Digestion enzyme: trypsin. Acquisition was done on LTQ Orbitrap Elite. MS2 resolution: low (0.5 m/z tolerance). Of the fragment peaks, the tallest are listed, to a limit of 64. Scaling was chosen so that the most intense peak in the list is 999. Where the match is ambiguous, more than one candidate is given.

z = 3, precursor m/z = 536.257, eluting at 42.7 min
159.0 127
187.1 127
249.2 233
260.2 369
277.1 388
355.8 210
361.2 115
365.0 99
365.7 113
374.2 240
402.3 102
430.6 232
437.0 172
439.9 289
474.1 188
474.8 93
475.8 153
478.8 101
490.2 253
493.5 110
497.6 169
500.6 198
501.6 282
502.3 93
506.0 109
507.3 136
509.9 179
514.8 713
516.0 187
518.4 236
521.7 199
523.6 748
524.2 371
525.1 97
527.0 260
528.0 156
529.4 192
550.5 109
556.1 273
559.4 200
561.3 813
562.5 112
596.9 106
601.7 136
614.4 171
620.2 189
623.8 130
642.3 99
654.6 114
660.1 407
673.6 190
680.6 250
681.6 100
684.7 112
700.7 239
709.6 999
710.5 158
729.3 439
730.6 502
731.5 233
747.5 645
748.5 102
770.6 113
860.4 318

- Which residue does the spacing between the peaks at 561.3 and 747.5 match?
  Gap: 186.2 | Match: tryptophan (W) | Residue mass: 186.1

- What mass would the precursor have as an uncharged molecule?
  1605.749 Da, the result of (m/z minus 1.00728) times 3.

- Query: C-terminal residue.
  That is lysine (K).

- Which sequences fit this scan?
  1. RQDDVDMWAELTK, probability 0.99

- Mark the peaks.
  159.0 -> imm. W; 361.2 -> y3+; 374.2 -> y6++; 430.6 -> b7++; 439.9 -> y7++; 490.2 -> y4+; 514.8 -> b8-H2O++; 523.6 -> b8++; 559.4 -> b9++; 561.3 -> y5+; 562.5 -> y5+ M+1; 614.4 -> b5+; 623.8 -> b10++; 680.6 -> b11++; 729.3 -> b6+; 730.6 -> b12++; 747.5 -> y6+; 748.5 -> y6+ M+1; 860.4 -> b7+

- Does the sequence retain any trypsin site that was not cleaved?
  1 skipped, after R1.